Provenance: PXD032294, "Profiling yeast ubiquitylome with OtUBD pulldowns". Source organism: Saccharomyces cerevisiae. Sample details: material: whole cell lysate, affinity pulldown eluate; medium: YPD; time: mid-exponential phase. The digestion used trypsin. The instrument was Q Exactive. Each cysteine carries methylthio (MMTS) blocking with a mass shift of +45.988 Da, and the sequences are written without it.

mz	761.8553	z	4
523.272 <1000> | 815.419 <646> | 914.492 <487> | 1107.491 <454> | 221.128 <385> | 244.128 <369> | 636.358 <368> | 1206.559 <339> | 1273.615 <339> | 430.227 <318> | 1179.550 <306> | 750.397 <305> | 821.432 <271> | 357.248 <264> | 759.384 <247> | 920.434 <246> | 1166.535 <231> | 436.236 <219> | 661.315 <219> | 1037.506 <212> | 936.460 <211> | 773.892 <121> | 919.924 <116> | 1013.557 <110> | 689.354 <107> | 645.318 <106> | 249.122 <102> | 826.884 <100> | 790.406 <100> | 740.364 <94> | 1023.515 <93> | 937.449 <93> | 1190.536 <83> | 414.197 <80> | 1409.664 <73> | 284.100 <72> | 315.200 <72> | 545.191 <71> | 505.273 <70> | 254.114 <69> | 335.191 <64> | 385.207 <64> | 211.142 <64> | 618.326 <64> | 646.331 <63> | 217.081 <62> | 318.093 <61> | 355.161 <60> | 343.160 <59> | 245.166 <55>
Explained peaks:
- 335.191: y3 +STK
- 436.236: y4 +T
- 523.272: y5 +S
- 636.358: y6 +I
- 750.397: y7 +N
- 821.432: y8 +A
- 936.460: y9 +D
- 1037.506: y10 +T
- 1166.535: y11 +E
- 1409.664: y13 +DK
- 826.884: y15^2 +NE
- 919.924: y16^2 +W
- 618.326: b5
- 689.354: b6 +A
- 790.406: b7 +T
- 1107.491: b10 +SDD
- 1206.559: b11 +V
- 244.128: b4-NH3^2
- 430.227: b8-H2O^2
- 217.081: int. TD
- 318.093: int. SDD
- 343.160: int. DLN
- 414.197: int. DLNA
- 920.434: y16^2+i
Peptide call: FKDLNATSDDVWNEDKETDANISTSTK
P(correct): 99%
Theoretical neutral mass: 3043.3894 Da; Matched intensity: 56%; Bonds covered: 16 of 26; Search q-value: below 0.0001; Taxon: Saccharomyces cerevisiae; Neutral mass: 3043.392 Da; Residues the ladder does not order: F1-N5, S8-D10, N13-E14, D15-K16, S25-K27
Probable co-eluting peptide: DSTGCVVGLSQPDAK (2+), giving y6 645.318, y8 815.419, y9 914.492, y10 1013.557